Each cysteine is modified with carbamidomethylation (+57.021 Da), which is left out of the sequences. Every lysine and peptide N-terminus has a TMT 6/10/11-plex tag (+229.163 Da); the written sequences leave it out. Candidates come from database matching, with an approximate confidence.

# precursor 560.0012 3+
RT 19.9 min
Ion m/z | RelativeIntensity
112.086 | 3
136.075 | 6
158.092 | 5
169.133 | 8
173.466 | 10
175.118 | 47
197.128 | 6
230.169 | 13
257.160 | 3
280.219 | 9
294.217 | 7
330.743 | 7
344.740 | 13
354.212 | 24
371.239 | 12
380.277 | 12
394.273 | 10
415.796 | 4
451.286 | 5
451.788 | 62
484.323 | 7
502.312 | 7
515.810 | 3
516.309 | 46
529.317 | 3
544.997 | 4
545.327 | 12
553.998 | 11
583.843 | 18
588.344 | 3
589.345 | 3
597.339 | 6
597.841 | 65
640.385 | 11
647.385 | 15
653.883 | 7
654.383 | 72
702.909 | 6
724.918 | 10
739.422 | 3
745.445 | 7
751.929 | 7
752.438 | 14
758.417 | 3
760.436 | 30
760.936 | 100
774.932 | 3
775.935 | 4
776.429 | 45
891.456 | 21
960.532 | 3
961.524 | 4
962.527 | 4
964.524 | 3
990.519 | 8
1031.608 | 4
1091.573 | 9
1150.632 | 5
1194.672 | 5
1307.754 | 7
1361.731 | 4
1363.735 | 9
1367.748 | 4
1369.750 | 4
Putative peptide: KTVDEYLPVR
Confidence in the match: 0.99
Other possibilities: none in contention
Mods: only the fixed ones
Molecular formula: C71[13C]8H130N16[15N]2O21
Calculated mass: 1676.9867 Da
Intensity explained: 63%
Bonds covered: 9 of 9
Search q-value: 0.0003
Protein: Chorismate synthase (CTHT_0015480, G0S202)
Residues: 191-200
Taxon: Chaetomium thermophilum
Neutral mass: 1676.982 Da
Peaks accounted for: 654.38 (b7++); 597.84 (b6++); 451.79 (b4++); 175.12 (y1); 516.31 (b5++); 776.43 (y6); 354.21 (y3-NH3); 891.46 (y7); 647.39 (y5); 752.44 (b9++); 344.74 (b2++); 230.17 (cleaved tag); 371.24 (y3); 554.00 (parent-H2O+++); 394.27 (b3++); 1091.57 (y9); 990.52 (y8); 169.13 (int(PV-CO)); 294.22 (b1++); 484.32 (y4); 1307.75 (b7); 702.91 (b8++); 136.08 (immonium Y); 197.13 (int(PV)); 1194.67 (b6); 158.09 (y1-NH3); 1031.61 (b5); 112.09 (immonium R-NH3); 257.16 (y2-NH3); 758.42 (y6-H2O)

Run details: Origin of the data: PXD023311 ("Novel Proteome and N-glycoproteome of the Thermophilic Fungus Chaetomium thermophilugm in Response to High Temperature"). Source species: Thermochaetoides thermophila. Sample conditions: strain: CGMCC 3.17990; material: mycelium; medium: CCM medium; time: 3 days growth; temperature: 30, 50 and 55 °C mixed in one TMT set; fraction: 11. Digest: trypsin. Data were collected with HCD fragmentation on Q Exactive Plus.